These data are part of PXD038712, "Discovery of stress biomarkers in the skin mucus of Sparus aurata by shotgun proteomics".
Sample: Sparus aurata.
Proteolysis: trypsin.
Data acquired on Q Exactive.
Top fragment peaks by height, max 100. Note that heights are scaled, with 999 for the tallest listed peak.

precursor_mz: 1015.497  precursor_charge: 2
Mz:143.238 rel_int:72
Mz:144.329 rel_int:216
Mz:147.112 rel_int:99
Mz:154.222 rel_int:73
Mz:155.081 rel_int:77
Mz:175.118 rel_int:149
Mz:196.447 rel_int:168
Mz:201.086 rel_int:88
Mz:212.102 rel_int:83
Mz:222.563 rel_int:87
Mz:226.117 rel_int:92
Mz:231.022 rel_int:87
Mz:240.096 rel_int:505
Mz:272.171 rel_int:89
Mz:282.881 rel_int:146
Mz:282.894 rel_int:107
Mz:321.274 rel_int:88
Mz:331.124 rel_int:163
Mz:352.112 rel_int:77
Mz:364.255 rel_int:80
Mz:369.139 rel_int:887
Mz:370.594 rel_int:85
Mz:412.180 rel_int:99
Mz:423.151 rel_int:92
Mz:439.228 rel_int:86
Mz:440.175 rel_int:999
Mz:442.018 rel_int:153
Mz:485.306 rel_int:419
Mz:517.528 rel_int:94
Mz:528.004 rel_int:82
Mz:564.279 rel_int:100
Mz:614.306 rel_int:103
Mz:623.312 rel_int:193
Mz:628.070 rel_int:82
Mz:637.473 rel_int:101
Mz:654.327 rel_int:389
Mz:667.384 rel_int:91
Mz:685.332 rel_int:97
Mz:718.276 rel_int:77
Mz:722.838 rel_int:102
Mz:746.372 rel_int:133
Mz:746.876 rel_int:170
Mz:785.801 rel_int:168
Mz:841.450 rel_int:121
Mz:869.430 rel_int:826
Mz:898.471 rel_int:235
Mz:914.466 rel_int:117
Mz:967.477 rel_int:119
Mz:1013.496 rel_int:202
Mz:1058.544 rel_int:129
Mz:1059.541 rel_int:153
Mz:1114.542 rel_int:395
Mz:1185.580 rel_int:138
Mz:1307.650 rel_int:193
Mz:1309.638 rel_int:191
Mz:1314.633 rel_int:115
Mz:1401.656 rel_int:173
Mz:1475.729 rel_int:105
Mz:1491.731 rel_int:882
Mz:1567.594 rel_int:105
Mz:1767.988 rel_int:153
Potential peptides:
* (pyro)-QQEAVPSPNNLPASTGPPDK, probable
Molecular formula: C87H136N24O32
Monoisotopic mass: 2028.9752 Da
Matched intensity: 51%
Bond coverage: 8 of 19
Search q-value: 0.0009
Peak assignments: b4 = 440.175, b3 = 369.139, y15 = 1491.731, y9 = 869.430, b2 = 240.096, y13²⁺ = 654.327, y13 = 1307.650, int(PSPNNL) = 623.312, y15²⁺ 13C = 746.876, y15²⁺ = 746.372, y6 = 614.306, a4 = 412.180, y1 = 147.112, b4-NH3 = 423.151, int(EA) = 201.086, int(PNNL) = 439.228, a2 = 212.102, b3-NH3 = 352.112, int(GP) = 155.081